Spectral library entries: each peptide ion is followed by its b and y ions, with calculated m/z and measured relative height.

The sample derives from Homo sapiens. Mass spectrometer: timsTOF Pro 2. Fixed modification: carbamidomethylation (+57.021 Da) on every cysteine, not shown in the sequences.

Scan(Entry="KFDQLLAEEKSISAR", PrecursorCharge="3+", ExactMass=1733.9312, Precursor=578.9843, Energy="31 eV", ions=[(533.304, 999, "y5"), (661.399, 647, "y6"), (632.340, 461, "b5"), (246.156, 359, "y2"), (816.461, 352, "b7"), (495.764, 340, "y9²⁺"), (990.521, 333, "y9"), (730.391, 327, "y13²⁺"), (919.484, 320, "y8"), (460.246, 314, "y8²⁺"), (519.256, 282, "b4"), (391.198, 269, "b3"), (333.188, 263, "y3"), (446.272, 263, "y4"), (745.424, 199, "b6"), (790.442, 186, "y7"), (608.848, 154, "y11²⁺"), (672.878, 154, "y12²⁺"), (803.925, 154, "y14²⁺"), (1103.605, 154, "y10"), (1216.690, 141, "y11"), (552.306, 70, "y10²⁺")])

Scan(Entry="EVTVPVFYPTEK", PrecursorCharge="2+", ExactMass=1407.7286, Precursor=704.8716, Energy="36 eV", ions=[(474.256, 999, "y4"), (980.509, 798, "y8"), (330.166, 614, "b3"), (883.456, 517, "y7"), (637.319, 508, "y5"), (1079.577, 491, "y9"), (784.388, 298, "y6"), (1032.540, 96, "b9"), (526.287, 88, "b5"), (1180.625, 88, "y10")])

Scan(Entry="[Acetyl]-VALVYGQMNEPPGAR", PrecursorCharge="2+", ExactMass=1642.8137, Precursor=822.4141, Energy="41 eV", ions=[(497.283, 999, "y5"), (1318.621, 560, "y12"), (1056.489, 448, "y10"), (400.230, 420, "y4"), (999.468, 392, "y9"), (740.369, 345, "y7"), (1398.672, 243, "b13"), (871.409, 224, "y8"), (626.326, 215, "y6"), (246.156, 187, "y2"), (1219.552, 103, "y11"), (1469.709, 93, "b14")])

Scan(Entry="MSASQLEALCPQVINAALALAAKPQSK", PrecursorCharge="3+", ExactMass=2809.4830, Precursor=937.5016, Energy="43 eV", ions=[(459.256, 999, "y4"), (860.509, 658, "y17²⁺"), (1097.107, 492, "y21²⁺"), (913.547, 440, "y9"), (940.525, 414, "y18²⁺"), (997.067, 373, "y19²⁺"), (618.292, 331, "b6"), (729.425, 316, "y7"), (587.351, 295, "y5"), (842.509, 290, "y8"), (1032.585, 280, "y20²⁺"), (513.819, 274, "y10²⁺"), (584.856, 264, "y12²⁺"), (234.145, 254, "y2"), (1153.649, 233, "y22²⁺"), (1217.678, 233, "y23²⁺"), (1395.832, 228, "y14"), (1282.748, 197, "y13"), (377.149, 191, "b4"), (658.388, 176, "y6"), (421.758, 155, "y8²⁺"), (698.420, 145, "y14²⁺"), (1097.668, 145, "y11"), (1168.705, 140, "y12"), (818.371, 135, "b8"), (747.334, 129, "b7"), (219.080, 119, "b2"), (505.208, 119, "b5"), (747.954, 119, "y15²⁺"), (931.455, 119, "b9"), (1091.486, 109, "b10"), (290.117, 104, "b3"), (362.203, 62, "y3"), (365.216, 57, "y7²⁺"), (1026.631, 57, "y10"), (1494.900, 57, "y15")])

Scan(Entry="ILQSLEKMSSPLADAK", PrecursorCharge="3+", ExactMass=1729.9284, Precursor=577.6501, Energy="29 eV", ions=[(607.826, 999, "b11²⁺"), (809.429, 927, "y15²⁺"), (688.858, 883, "y13²⁺"), (404.214, 753, "y4"), (218.150, 739, "y2"), (664.368, 550, "b12²⁺"), (333.177, 463, "y3"), (788.415, 449, "y8"), (442.266, 376, "b4"), (460.231, 376, "y9²⁺"), (701.383, 362, "y7"), (1047.550, 362, "y10"), (1376.709, 348, "y13"), (1289.677, 290, "y12"), (614.351, 159, "y6"), (792.919, 159, "b15²⁺"), (919.455, 159, "y9"), (517.298, 145, "y5"), (524.279, 145, "y10²⁺"), (1176.593, 145, "y11")])

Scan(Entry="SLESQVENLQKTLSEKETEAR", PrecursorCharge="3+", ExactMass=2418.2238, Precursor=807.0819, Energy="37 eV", ions=[(1110.061, 999, "y19²⁺"), (888.460, 975, "y15²⁺"), (531.775, 695, "y9²⁺"), (937.995, 695, "y16²⁺"), (949.458, 646, "y8"), (710.376, 536, "y12²⁺"), (1163.590, 512, "y10"), (582.299, 426, "y10²⁺"), (733.384, 402, "y6"), (545.257, 329, "b5"), (887.411, 305, "b8"), (1002.024, 305, "y17²⁺"), (823.939, 292, "y14²⁺"), (330.166, 280, "b3"), (1087.545, 280, "b19²⁺"), (1646.871, 134, "y14"), (644.325, 122, "b6")])

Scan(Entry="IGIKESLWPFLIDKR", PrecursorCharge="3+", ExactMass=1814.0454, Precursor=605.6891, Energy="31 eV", ions=[(303.214, 999, "y2"), (628.366, 723, "b6"), (741.451, 723, "b7"), (851.488, 700, "y14²⁺"), (531.325, 689, "y4"), (418.241, 655, "y3"), (888.530, 586, "y7"), (537.808, 494, "y8²⁺"), (444.769, 448, "y7²⁺"), (644.409, 436, "y5"), (927.530, 436, "b8"), (1171.651, 368, "b10"), (791.477, 287, "y6"), (541.334, 264, "b5"), (512.795, 241, "b9²⁺"), (1284.735, 241, "b11"), (1274.726, 126, "y10")])

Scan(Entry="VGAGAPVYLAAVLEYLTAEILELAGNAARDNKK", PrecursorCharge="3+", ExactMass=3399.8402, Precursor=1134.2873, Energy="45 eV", ions=[(356.193, 999, "b5"), (1166.629, 740, "y21²⁺"), (828.461, 681, "b9"), (1343.742, 588, "y25²⁺"), (715.377, 552, "b8"), (1287.200, 540, "y24²⁺"), (1182.688, 470, "b13"), (552.314, 341, "b7"), (1216.163, 294, "y22²⁺"), (1425.274, 294, "y26²⁺"), (1651.393, 294, "y32²⁺"), (1069.604, 247, "b12"), (973.517, 235, "y9"), (1523.335, 235, "y28²⁺"), (1587.878, 235, "b16"), (1045.566, 129, "y19²⁺"), (1512.849, 129, "y14"), (453.246, 118, "b6"), (1251.682, 118, "y23²⁺")])

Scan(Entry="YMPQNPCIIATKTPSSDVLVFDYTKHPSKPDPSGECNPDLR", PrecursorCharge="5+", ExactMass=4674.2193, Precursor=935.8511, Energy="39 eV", ions=[(1099.518, 999, "y19²⁺"), (731.318, 915, "b6"), (572.756, 886, "y10²⁺"), (1487.206, 788, "y26²⁺"), (634.265, 732, "b5"), (678.796, 703, "y12²⁺"), (1280.100, 591, "y22²⁺"), (1144.505, 577, "y10"), (1059.024, 563, "b19²⁺"), (1157.032, 549, "y20²⁺"), (960.420, 506, "y8"), (520.222, 338, "b4"), (288.203, 324, "y2"), (500.283, 324, "y4"), (1188.554, 295, "b10"), (295.111, 183, "b2"), (1356.585, 183, "y12"), (1017.987, 169, "y18²⁺"), (1047.452, 155, "y9"), (1230.566, 155, "y21²⁺"), (903.415, 141, "y16²⁺")])